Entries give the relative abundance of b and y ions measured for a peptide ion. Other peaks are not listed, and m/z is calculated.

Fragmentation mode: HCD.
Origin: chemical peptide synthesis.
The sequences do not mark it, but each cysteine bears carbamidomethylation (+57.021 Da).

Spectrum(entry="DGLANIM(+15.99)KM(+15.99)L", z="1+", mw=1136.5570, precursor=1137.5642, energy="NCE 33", peak_mz=np.array([279.137, 286.140, 357.177, 407.232, 471.220, 554.268, 584.304, 667.352, 731.339, 781.395, 852.432, 859.434, 1006.470, 1022.537]), I=np.array([370, 500, 420, 740, 730, 650, 1000, 440, 280, 130, 150, 140, 120, 120]), label=["y2", "b3", "b4", "y3", "b5", "y4", "b6", "y5", "b7", "y6", "y7", "b8", "b9", "y9"])

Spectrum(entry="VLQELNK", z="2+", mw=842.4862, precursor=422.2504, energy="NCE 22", peak_mz=np.array([147.113, 213.160, 261.156, 316.174, 341.218, 372.716, 374.240, 470.261, 503.282, 631.341, 744.425]), I=np.array([20, 430, 60, 80, 50, 130, 50, 20, 150, 1000, 250]), label=["y1", "b2", "y2", "y5^2+", "b3", "y6^2+", "y3", "b4", "y4", "y5", "y6"])

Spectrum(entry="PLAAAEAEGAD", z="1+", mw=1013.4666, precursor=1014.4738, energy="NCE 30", peak_mz=np.array([211.144, 282.181, 353.218, 424.255, 553.298, 624.335, 753.378, 810.399, 881.436]), I=np.array([330, 920, 1000, 600, 980, 610, 320, 190, 80]), label=["b2", "b3", "b4", "b5", "b6", "b7", "b8", "b9", "b10"])

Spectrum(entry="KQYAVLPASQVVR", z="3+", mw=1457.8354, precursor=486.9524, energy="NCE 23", peak_mz=np.array([175.119, 274.187, 294.677, 295.668, 352.211, 373.256, 378.722, 400.737, 435.264, 436.255, 491.261, 501.314, 588.346, 590.330, 659.383, 703.414, 756.436, 871.504]), I=np.array([20, 30, 20, 10, 30, 60, 1000, 50, 80, 10, 70, 50, 210, 600, 150, 470, 550, 20]), label=["y1", "y2", "y5^2+", "b5^2+", "b6^2+", "y3", "y7^2+", "b7^2+", "y8^2+", "b8^2+", "b4", "y4", "y5", "b5", "y6", "b6", "y7", "b8"])

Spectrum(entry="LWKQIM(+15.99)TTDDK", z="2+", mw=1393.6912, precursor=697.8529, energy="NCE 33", peak_mz=np.array([147.113, 262.140, 300.171, 377.167, 428.266, 478.214, 548.271, 556.324, 579.262, 641.311, 669.408, 726.297, 816.444, 839.382, 967.440, 1095.535, 1133.566, 1248.593, 1281.614]), I=np.array([450, 920, 780, 210, 100, 160, 1000, 410, 390, 500, 160, 470, 40, 570, 770, 820, 70, 50, 50]), label=["y1", "y2", "b2", "y3", "b3", "y4", "y9^2+", "b4", "y5", "y10^2+", "b5", "y6", "b6", "y7", "y8", "y9", "b9", "b10", "y10"])

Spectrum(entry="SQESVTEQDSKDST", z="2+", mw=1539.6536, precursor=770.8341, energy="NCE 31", peak_mz=np.array([120.066, 207.098, 216.098, 322.124, 345.140, 432.173, 450.219, 531.241, 537.251, 632.289, 652.278, 667.789, 711.305, 761.331, 780.337, 909.380, 1010.427, 1091.449, 1109.496, 1196.528, 1325.570, 1334.571]), I=np.array([30, 50, 1000, 20, 420, 170, 170, 40, 200, 40, 210, 40, 30, 50, 160, 230, 670, 50, 160, 350, 320, 50]), label=["y1", "y2", "b2", "y3", "b3", "b4", "y4", "b5", "y5", "b6", "y6", "b12^2+", "b13^2+", "b7", "y7", "y8", "y9", "b10", "y10", "y11", "y12", "b12"])

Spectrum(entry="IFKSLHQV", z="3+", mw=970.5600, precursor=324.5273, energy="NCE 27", peak_mz=np.array([118.086, 246.145, 261.160, 356.211, 383.204, 429.745, 476.287, 496.288, 583.320, 711.415, 726.430]), I=np.array([100, 170, 40, 340, 450, 590, 30, 70, 1000, 310, 50]), label=["y1", "y2", "b2", "y6^2+", "y3", "y7^2+", "b4", "y4", "y5", "y6", "b6"])

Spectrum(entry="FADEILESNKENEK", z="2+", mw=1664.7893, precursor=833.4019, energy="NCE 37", peak_mz=np.array([147.113, 219.113, 276.155, 334.140, 390.198, 424.709, 463.182, 489.230, 519.241, 545.772, 576.266, 602.314, 647.336, 689.350, 724.349, 759.868, 761.379, 818.393, 848.411, 977.453, 1090.537, 1203.622, 1332.664, 1447.691]), I=np.array([140, 530, 80, 1000, 270, 10, 590, 20, 270, 60, 100, 30, 210, 10, 30, 10, 130, 10, 460, 390, 530, 130, 40, 40]), label=["y1", "b2", "y2", "b3", "y3", "y7^2+", "b4", "y8^2+", "y4", "y9^2+", "b5", "y10^2+", "y5", "b6", "y12^2+", "y13^2+", "y6", "b7", "y7", "y8", "y9", "y10", "y11", "y12"])

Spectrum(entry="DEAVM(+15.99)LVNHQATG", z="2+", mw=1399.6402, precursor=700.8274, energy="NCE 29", peak_mz=np.array([177.087, 245.077, 248.124, 316.114, 376.183, 415.182, 493.740, 513.242, 562.218, 577.269, 612.788, 627.284, 675.302, 726.353, 774.370, 839.437, 986.472, 1025.472, 1085.541, 1153.531, 1156.578, 1224.568]), I=np.array([270, 710, 30, 1000, 30, 280, 30, 160, 140, 50, 70, 210, 110, 170, 50, 180, 340, 30, 70, 40, 50, 80]), label=["y2", "b2", "y3", "b3", "y4", "b4", "y9^2+", "y5", "b5", "b10^2+", "b11^2+", "y6", "b6", "y7", "b7", "y8", "y9", "b9", "y10", "b10", "y11", "b11"])